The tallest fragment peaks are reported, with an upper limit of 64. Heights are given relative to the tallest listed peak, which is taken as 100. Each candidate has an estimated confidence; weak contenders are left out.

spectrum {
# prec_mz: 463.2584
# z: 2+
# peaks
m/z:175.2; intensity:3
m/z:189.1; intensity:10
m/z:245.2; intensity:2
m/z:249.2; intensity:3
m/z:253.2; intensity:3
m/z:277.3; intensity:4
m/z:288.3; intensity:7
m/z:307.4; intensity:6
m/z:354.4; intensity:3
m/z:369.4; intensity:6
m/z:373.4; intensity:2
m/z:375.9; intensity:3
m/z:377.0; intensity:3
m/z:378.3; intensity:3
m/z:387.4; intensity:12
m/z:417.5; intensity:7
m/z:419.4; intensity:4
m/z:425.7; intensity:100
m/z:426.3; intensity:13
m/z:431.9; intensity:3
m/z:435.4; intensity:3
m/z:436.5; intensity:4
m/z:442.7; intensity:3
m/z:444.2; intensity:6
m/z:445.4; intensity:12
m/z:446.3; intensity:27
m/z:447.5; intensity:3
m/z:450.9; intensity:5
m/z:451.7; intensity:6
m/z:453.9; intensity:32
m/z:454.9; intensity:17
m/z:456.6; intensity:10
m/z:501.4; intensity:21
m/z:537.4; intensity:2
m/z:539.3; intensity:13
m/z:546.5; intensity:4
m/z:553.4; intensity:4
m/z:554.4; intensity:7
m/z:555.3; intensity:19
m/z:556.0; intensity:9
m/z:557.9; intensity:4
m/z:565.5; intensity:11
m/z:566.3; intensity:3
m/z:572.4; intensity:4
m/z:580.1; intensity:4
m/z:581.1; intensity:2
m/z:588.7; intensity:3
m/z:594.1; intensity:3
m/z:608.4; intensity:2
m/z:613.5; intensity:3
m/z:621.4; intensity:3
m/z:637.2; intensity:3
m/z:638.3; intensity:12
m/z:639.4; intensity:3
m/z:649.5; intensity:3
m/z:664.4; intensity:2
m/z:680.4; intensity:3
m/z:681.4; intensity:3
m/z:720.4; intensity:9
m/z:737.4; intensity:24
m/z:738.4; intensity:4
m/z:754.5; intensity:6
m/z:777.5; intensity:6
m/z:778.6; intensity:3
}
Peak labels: 189.1 y2, 288.3 y3, 387.4 y4, 453.9 precursor-H2O++, 501.4 y5, 539.3 b6, 555.3 y6-NH3, 572.4 y6, 621.4 b7-NH3, 638.3 b7, 639.4 b7 M+1, 720.4 b8-NH3, 737.4 b8, 738.4 b8 M+1, 754.5 y8-NH3
Match: GPQAANVVLG
Probability: 95%
Matched intensity: 34%
Bonds covered: 5 of 9
Precursor neutral mass: 924.502 Da

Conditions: Species listed for the study: Bathymodiolus thermophilus and Bathymodiolus azoricus. The digesting enzyme was trypsin. Fragment masses are of low resolution, good to about 0.5 m/z.